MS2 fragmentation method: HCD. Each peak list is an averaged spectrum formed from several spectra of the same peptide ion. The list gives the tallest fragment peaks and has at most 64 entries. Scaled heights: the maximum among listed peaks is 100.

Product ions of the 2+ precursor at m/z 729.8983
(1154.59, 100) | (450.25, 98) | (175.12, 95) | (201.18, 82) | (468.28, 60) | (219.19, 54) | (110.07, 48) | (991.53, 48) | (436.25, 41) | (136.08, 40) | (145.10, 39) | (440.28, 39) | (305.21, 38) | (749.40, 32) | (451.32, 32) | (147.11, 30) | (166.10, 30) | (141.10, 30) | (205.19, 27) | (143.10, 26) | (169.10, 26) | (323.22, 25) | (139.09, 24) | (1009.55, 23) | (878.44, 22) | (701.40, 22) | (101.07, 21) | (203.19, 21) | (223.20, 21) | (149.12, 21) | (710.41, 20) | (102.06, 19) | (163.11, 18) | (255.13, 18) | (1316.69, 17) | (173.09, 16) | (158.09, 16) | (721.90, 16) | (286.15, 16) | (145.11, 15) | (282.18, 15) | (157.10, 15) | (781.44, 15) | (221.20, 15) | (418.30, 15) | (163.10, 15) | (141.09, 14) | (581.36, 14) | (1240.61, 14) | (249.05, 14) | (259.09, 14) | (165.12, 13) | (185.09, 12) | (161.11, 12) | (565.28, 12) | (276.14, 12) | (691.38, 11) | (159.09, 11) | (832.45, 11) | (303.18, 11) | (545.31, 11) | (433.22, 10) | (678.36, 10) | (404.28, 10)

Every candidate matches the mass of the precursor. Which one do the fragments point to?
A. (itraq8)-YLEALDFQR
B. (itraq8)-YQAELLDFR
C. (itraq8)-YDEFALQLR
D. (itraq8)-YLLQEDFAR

(itraq8)-YLEALDFQR, choice A. b and y ions matched: 13 for A, 3 for B, 3 for C and 5 for D.

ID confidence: 0.99
Peak assignments: y1 at 175.12, y2 at 303.18, y3 at 450.25, y4 at 565.28, y5 at 678.36, y6 at 749.40, y7 at 878.44, y8 at 991.53, b1 at 468.28, b2 at 581.36, b3 at 710.41, b4 at 781.44, b6 at 1009.55, y1-NH3 at 158.09, y2-NH3 at 286.15, y3-NH3 at 433.22, a1 at 440.28, Q immonium at 101.07, E immonium at 102.06, Y immonium at 136.08, tag ion at 305.21